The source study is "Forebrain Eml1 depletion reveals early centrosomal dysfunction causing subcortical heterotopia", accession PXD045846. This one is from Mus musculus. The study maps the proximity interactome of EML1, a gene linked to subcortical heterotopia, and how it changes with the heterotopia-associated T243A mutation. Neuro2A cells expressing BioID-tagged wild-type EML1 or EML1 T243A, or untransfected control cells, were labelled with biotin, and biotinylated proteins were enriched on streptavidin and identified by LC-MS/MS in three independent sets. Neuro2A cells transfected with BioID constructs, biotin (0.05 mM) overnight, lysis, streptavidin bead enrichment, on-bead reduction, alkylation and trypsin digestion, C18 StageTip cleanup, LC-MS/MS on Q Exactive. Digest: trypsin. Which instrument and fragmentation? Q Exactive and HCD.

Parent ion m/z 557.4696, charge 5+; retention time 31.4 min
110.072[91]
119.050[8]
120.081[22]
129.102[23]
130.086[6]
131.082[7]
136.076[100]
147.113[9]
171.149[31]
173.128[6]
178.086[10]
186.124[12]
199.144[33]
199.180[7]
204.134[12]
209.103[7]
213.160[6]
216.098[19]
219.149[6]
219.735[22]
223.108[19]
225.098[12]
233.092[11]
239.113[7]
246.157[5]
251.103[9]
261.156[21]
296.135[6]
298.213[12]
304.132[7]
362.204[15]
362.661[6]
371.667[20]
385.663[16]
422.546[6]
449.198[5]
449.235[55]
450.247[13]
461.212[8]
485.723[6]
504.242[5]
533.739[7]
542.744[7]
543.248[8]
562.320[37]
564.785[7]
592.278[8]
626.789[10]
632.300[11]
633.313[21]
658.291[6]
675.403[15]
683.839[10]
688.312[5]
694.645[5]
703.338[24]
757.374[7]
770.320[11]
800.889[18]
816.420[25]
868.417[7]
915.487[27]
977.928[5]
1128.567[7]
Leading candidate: YSAHSSHVTNVSFTHNDSHLISTGGK - 0.99
Modified residues: none
Mass error: +2.0 ppm
Intensity explained: 70%
Bond coverage: 17 of 25
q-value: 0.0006
Protein: Echinoderm microtubule-associated protein-like 4 (Eml4, Q3UMY5)
Protein's organism: Mus musculus
Measured neutral mass: 2782.312 Da
Residues the ladder does not order: Y1-S2, A3-H7, V8-T9, N16-D17, S18-H19
Peaks accounted for:
| m/z | ion |
|---|---|
| 110.07 | immonium H |
| 120.08 | immonium F |
| 129.10 | y_1-H2O |
| 130.09 | y_1-NH3 |
| 131.08 | y_3^2 |
| 136.08 | immonium Y |
| 147.11 | y_1 |
| 186.12 | y_2-H2O |
| 204.13 | y_2 |
| 209.10 | internal AH |
| 216.10 | internal TN |
| 223.11 | a_2 |
| 225.10 | internal HS |
| 233.09 | b_2-H2O |
| 239.11 | internal TH |
| 251.10 | b_2 |
| 261.16 | y_3 |
| 296.14 | internal SAH |
| 304.13 | b_3-H2O |
| 362.20 | y_4 |
| 385.66 | b_7^2 |
| 422.55 | y_12^3 |
| 449.24 | y_5 |
| 450.25 | y_9^2 |
| 485.72 | b_9^2 |
| 533.74 | b_10-H2O^2 |
| 542.74 | b_10^2 |
| 543.25 | b_10^2 13C |
| 562.32 | y_6 |
| 564.79 | y_11^2 |
| 592.28 | b_11^2 |
| 626.79 | b_12-H2O^2 |
| 633.31 | y_12^2 |
| 675.40 | y_7 |
| 683.84 | y_13^2 |
| 757.37 | y_14^2 |
| 770.32 | b_7 |
| 800.89 | y_15^2 |
| 977.93 | b_18-NH3^2 |
| 1128.57 | y_11 |